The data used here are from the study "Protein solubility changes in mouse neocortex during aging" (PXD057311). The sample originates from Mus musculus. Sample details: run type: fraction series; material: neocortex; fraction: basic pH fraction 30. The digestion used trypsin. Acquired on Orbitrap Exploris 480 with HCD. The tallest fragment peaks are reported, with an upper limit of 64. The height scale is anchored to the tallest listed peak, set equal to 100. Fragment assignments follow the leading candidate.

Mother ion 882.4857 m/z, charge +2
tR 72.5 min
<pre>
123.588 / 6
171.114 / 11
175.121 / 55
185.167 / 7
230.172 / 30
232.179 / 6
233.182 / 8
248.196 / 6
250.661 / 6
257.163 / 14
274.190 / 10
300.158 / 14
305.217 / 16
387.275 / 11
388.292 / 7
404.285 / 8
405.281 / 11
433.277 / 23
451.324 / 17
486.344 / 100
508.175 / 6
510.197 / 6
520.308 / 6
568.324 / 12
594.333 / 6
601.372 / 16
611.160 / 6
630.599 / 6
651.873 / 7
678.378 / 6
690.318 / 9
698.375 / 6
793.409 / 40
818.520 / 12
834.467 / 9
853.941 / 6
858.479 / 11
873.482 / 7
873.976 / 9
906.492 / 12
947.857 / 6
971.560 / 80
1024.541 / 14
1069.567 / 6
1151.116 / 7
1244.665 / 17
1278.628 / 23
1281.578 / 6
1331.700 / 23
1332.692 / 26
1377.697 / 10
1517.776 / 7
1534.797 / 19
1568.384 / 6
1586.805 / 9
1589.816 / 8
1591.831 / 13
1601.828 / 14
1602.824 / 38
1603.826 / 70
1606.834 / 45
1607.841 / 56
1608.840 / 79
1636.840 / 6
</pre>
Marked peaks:
175.121,y1+ +R
274.190,y2+ +V
387.275,y3+ +I
486.344,y4+ +V
601.372,y5+ +D
858.479,y7+ +QE
971.560,y8+ +L
1244.665,y11+ +GTD
1331.700,y12+ +S
433.277,b1+ +[TMTpro]-Q
520.308,b2+ +S
678.378,b4+ +GT
793.409,b5+ +D
906.492,b6+ +L
1278.628,b9+ +QED
1377.697,b10+ +V
257.163,y2-NH3+
1069.567,y9-NH3+
405.281,a1+
873.482,p-H2O++
873.976,p-NH3++
305.217,tag ion
Possible peptides:
  [TMTpro]-QSGTDLQEDVIVR [0.99]
Modifications: a TMTpro tag on the N-terminus
Calculated mass: 1762.9386 Da
Intensity explained: 44%
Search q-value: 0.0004
Protein match: Unconventional myosin-IXa (Myo9a, Q8C170)
Residues: 1242-1254
Measured neutral mass: 1762.957 Da
Residues whose order the peaks leave open: G3-T4, Q7-E8